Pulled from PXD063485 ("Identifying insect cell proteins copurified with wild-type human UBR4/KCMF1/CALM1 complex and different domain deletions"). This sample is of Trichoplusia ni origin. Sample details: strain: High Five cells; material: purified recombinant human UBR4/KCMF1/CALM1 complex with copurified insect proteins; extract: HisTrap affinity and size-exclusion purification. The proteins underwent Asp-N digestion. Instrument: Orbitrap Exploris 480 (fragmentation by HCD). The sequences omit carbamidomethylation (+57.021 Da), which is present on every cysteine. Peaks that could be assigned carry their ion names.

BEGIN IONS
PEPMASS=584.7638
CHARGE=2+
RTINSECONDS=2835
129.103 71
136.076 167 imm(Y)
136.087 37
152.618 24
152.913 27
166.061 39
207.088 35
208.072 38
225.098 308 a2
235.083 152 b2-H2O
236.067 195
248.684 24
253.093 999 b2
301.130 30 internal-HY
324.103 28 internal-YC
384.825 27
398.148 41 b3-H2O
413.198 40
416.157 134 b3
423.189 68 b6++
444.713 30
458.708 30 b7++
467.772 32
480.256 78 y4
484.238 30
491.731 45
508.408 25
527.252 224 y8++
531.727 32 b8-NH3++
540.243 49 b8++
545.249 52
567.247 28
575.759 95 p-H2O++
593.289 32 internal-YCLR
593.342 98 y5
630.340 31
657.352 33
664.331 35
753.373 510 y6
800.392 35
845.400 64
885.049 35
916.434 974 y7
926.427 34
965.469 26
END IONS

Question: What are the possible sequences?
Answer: DHYCLRAYA
P(correct): 99%

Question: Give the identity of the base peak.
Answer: It is b2 at m/z 253.093: the first 2 residues (DH), charge 1+.